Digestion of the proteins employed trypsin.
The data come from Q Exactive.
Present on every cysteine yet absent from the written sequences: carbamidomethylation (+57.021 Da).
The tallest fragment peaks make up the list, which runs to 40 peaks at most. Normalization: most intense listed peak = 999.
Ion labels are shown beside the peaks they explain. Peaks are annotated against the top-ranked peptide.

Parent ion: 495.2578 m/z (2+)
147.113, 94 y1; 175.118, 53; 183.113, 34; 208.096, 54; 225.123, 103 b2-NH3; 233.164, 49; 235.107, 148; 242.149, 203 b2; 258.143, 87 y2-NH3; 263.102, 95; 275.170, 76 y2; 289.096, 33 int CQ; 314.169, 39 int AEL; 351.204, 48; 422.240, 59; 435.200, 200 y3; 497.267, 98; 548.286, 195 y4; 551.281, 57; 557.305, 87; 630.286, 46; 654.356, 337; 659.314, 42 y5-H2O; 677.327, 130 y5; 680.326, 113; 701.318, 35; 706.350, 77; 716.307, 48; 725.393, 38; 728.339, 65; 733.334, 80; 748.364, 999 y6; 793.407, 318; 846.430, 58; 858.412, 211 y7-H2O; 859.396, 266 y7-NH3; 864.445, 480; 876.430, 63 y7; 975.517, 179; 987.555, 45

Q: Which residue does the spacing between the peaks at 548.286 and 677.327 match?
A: The peaks are 129.041 apart, matching glutamate (E) with residue mass 129.043.

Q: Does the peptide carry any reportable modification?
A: None.

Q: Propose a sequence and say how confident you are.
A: LQAELCQK, 99%

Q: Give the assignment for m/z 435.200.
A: m/z: 435.200 | Ion: y3 | Description: the last 3 residues (CQK), charge 1+

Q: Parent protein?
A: Solute carrier organic anion transporter family member 2A1 (SLCO2A1, Q92959), residues 138 to 145.

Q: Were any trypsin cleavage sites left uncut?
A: Missed sites: 0.